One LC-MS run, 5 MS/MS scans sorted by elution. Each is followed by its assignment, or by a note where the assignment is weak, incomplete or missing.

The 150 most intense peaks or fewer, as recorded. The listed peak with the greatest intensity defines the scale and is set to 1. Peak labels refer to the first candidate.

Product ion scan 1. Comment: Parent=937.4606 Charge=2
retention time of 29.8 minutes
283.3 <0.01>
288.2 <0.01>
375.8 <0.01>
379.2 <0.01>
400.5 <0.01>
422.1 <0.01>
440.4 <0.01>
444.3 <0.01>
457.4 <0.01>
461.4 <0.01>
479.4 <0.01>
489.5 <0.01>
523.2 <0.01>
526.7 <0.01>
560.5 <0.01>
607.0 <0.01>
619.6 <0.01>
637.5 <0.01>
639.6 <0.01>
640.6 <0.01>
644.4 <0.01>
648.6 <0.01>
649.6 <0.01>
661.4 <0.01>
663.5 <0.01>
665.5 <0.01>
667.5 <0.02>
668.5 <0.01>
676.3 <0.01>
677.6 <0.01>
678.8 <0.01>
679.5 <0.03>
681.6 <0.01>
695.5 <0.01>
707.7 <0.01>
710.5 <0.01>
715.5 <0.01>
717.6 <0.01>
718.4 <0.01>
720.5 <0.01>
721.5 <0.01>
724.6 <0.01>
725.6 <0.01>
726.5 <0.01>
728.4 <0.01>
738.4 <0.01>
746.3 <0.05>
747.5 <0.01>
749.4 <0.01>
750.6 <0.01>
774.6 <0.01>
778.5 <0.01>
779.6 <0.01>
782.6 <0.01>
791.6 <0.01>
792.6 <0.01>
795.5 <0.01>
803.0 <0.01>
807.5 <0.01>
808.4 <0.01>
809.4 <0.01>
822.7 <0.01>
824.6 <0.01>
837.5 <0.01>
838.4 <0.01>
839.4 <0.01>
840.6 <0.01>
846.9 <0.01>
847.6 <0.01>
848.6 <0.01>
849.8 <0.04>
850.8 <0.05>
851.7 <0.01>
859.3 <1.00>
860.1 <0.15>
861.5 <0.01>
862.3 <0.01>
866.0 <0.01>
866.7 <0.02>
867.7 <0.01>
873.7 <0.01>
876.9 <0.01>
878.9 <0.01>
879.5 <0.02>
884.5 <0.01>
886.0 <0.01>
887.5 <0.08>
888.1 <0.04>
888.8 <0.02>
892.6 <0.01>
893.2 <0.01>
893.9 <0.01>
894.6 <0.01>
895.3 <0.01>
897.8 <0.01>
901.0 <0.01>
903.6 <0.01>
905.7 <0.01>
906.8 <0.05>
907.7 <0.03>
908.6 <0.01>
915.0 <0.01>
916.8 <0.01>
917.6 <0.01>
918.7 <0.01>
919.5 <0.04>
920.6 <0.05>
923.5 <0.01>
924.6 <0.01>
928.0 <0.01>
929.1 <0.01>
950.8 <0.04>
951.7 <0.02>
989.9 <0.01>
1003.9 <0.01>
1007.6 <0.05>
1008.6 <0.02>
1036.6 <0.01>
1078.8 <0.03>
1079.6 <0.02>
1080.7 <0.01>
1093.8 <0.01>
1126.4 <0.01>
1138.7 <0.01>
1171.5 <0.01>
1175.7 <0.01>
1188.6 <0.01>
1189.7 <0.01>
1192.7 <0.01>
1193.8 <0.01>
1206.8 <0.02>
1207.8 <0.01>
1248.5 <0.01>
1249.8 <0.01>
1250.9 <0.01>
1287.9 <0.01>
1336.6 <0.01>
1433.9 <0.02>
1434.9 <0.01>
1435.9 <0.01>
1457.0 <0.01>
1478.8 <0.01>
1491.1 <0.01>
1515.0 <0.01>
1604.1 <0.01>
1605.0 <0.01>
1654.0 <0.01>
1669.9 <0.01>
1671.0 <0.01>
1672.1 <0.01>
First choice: no reliable match

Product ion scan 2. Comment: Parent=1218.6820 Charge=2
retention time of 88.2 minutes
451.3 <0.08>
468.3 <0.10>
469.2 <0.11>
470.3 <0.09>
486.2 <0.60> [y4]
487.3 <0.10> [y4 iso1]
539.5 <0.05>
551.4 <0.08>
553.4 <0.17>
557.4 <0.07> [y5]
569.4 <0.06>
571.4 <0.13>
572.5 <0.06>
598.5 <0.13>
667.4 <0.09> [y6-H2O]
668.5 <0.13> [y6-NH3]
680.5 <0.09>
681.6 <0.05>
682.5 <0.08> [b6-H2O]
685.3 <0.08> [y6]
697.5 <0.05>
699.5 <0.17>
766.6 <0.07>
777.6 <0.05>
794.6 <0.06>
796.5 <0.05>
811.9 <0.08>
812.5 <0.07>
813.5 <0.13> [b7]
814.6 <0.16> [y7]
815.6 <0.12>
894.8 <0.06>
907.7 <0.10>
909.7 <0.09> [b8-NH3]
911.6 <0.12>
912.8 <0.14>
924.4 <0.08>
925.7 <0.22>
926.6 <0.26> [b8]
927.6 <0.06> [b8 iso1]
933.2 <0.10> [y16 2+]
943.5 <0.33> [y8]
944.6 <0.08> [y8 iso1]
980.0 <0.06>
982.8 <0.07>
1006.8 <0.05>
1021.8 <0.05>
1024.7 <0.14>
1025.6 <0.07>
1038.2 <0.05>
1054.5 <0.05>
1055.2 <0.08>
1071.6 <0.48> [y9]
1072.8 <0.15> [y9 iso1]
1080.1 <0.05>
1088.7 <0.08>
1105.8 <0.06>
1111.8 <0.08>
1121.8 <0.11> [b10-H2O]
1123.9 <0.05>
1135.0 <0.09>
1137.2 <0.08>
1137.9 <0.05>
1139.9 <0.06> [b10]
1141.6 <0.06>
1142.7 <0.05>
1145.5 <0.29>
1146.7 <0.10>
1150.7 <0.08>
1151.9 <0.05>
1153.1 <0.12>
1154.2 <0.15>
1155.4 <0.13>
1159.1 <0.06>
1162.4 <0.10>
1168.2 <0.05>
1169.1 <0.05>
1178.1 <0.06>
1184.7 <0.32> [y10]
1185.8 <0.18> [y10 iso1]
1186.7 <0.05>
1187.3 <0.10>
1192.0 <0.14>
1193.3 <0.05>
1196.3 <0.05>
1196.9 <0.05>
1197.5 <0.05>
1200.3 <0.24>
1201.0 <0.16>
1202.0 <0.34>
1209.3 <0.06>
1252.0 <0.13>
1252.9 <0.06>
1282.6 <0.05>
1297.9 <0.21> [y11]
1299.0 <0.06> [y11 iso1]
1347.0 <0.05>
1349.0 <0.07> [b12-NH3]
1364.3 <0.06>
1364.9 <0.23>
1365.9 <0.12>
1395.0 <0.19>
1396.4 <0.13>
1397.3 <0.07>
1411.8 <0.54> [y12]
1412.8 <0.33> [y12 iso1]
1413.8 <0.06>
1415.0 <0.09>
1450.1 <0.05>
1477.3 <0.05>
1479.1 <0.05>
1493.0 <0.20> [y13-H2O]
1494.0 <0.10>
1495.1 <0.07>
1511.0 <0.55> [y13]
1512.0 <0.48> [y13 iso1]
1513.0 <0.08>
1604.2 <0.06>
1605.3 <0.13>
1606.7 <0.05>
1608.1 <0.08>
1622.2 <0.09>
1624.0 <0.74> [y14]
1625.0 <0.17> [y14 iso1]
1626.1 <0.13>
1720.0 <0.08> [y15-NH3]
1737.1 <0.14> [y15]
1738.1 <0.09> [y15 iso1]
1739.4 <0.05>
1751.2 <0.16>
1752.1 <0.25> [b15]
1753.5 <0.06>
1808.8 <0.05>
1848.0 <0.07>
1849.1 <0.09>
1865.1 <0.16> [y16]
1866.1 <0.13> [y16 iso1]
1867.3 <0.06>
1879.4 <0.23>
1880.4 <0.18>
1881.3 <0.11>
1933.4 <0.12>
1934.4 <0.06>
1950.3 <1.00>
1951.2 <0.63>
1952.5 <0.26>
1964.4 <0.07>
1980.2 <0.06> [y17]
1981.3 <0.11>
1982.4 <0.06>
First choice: [+43.0058]-ATLKDQLIVNLLKEEQAPQNK
How sure: 75%
Also possible: ATLK[+43.0058]DQLIVNLLKEEQAPQNK - 10%; something unlisted - 15%
These differ only in where the modification sits.
Protein's organism: Mus musculus

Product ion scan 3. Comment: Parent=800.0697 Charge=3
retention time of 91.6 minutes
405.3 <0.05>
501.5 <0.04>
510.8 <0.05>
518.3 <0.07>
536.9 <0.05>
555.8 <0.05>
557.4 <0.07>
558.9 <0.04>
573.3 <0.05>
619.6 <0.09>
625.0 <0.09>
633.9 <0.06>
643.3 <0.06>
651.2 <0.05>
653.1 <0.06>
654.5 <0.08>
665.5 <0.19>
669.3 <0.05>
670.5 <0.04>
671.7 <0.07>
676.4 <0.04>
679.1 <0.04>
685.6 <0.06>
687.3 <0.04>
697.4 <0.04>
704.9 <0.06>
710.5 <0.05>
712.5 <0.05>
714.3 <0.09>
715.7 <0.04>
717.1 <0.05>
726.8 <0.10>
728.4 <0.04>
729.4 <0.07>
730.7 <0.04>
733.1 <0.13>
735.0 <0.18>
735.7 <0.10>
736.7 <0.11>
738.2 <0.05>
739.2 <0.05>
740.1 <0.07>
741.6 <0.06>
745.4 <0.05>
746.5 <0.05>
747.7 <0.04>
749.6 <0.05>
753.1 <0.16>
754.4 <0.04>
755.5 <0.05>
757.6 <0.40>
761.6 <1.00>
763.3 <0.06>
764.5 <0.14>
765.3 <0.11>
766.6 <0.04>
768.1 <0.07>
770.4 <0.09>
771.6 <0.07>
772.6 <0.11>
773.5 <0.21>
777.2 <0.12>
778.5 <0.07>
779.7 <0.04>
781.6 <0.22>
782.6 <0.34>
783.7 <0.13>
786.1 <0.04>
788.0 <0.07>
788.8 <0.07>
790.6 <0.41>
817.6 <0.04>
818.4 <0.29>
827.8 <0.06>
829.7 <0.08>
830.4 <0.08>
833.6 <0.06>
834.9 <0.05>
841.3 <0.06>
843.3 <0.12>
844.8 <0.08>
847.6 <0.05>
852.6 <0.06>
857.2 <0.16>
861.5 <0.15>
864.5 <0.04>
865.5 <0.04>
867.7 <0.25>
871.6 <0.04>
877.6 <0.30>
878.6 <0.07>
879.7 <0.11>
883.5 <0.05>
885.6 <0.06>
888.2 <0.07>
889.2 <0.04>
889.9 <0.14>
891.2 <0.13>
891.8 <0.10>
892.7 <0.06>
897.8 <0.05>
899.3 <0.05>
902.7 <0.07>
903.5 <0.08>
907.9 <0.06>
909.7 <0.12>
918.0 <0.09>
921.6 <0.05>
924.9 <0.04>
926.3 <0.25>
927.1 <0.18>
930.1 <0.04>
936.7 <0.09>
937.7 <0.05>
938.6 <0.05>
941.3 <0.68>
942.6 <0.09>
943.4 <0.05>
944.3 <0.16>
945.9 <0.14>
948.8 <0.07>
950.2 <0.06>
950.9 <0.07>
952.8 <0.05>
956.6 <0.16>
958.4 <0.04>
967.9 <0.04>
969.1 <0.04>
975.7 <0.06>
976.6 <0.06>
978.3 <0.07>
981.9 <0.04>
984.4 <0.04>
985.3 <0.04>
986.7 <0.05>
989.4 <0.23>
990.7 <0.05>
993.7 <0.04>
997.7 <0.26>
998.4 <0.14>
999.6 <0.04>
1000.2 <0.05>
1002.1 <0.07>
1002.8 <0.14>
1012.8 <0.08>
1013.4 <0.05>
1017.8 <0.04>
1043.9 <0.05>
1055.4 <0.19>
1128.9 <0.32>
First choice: no reliable match

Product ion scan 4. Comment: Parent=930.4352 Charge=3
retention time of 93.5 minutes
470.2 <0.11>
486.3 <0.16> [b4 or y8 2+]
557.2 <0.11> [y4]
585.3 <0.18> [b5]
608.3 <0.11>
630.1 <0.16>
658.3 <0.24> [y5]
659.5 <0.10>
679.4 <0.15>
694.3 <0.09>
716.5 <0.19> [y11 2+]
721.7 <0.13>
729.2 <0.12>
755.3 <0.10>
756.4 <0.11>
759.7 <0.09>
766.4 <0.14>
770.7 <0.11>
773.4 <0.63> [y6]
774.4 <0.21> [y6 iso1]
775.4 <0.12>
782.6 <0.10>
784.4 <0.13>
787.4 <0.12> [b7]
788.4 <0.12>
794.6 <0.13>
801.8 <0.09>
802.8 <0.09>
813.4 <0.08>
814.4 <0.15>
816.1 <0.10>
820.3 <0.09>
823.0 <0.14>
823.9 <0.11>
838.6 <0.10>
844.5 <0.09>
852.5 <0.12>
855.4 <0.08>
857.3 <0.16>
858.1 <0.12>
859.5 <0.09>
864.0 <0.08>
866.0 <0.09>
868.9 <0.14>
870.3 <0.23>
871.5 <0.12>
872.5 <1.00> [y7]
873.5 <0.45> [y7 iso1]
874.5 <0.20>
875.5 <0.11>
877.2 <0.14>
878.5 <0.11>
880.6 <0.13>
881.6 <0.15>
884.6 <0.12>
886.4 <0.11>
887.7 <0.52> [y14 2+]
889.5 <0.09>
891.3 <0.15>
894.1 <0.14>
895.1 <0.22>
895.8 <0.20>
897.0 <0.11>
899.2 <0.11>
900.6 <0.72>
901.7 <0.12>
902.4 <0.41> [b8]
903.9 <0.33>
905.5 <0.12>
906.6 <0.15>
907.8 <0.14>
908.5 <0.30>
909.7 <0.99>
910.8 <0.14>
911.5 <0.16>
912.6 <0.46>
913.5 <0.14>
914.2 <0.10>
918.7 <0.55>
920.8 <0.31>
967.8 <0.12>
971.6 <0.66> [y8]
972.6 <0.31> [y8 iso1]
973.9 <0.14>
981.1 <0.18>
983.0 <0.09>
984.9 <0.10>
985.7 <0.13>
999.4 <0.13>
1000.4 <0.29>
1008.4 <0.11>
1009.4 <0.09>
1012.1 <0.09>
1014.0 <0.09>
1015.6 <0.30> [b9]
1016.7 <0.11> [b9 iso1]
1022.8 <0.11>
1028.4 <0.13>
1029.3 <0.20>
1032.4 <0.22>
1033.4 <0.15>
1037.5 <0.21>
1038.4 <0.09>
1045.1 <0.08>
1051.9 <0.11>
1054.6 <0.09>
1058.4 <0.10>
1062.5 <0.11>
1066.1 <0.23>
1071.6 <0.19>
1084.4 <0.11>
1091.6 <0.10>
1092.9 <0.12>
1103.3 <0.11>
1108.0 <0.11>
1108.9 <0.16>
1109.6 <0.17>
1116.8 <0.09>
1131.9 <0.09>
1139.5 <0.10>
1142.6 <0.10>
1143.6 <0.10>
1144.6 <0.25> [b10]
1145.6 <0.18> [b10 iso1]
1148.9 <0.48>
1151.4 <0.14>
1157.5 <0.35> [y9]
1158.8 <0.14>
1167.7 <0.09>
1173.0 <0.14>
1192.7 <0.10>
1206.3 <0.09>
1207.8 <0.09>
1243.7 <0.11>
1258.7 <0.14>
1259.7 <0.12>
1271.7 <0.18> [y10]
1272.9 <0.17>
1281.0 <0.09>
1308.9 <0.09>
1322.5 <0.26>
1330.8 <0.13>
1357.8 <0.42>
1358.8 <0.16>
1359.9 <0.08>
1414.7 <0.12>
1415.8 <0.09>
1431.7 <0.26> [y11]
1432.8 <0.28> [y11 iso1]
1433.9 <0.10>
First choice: SRLEVSDDLEN[+0.9840]VC[+57.0215]NWVVDTC[+57.0215]LHK
How sure: 30%
Also possible: SRLEVSDDLENVC[+57.0215]N[+0.9840]WVVDTC[+57.0215]LHK - 25%; SRLEVSDDLENVC[+57.0215]NWVVDTC[+57.0215]LHK picked at isotope +1 - 25%; something unlisted - 20%

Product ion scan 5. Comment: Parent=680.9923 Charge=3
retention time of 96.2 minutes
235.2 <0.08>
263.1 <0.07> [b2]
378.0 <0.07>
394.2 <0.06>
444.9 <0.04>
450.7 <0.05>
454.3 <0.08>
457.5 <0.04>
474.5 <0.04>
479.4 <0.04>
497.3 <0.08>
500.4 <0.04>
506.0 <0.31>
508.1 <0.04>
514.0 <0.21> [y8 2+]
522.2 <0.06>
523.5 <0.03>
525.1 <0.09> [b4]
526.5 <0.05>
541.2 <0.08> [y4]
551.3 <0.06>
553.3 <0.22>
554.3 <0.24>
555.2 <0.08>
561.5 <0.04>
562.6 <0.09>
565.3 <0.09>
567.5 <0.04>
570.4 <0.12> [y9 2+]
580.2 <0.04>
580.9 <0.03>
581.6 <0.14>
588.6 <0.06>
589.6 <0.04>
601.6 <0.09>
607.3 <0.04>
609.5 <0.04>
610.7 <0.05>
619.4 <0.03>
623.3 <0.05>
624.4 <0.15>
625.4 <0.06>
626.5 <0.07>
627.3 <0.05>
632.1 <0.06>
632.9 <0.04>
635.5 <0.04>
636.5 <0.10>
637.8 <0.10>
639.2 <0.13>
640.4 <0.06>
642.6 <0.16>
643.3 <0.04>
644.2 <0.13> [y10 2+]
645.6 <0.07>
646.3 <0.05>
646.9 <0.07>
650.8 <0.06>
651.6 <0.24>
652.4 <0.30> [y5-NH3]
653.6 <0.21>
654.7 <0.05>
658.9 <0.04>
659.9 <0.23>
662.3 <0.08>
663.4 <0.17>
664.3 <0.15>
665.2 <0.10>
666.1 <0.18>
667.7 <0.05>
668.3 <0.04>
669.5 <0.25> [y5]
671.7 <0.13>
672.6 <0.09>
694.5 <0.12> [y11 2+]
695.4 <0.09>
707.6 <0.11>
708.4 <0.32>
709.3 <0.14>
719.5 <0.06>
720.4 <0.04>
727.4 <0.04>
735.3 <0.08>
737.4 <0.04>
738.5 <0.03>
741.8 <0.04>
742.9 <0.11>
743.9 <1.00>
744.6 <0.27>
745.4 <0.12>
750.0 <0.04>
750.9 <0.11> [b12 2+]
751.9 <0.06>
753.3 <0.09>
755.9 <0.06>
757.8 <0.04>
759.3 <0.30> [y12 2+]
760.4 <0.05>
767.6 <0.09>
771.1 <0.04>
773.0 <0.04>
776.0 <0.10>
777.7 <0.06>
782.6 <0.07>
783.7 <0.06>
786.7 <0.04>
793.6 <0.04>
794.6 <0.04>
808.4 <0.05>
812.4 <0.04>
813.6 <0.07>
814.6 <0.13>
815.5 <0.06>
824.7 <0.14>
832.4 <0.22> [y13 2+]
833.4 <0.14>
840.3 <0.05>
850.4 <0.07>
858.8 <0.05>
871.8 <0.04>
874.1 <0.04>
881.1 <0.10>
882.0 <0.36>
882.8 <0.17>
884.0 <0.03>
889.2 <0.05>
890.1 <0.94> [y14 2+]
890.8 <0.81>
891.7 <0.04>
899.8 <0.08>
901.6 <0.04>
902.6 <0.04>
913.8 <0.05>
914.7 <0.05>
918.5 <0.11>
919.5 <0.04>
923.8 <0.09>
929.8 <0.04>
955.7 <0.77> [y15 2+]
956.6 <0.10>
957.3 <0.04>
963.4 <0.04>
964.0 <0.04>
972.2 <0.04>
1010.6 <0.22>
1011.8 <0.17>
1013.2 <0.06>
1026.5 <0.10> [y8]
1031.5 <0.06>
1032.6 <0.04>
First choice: MMDFETFLPM[+15.9949]LQH[+57.0215]ISK
How sure: 50%
Also possible: MMDFETFLP[+15.9949]MLQH[+57.0215]ISK - 25%; something unlisted - 25%
These differ only in where the modification sits.

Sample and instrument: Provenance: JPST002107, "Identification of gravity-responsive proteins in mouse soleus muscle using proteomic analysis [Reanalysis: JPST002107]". organism=Mus musculus. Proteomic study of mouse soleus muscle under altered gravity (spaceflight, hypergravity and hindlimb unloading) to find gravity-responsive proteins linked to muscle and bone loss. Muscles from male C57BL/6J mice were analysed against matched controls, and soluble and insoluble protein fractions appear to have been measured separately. The digestion used trypsin. Fragmentation was carried out by CID, with LTQ Orbitrap Elite as the instrument. Expect fragment mass errors of up to 0.5 m/z.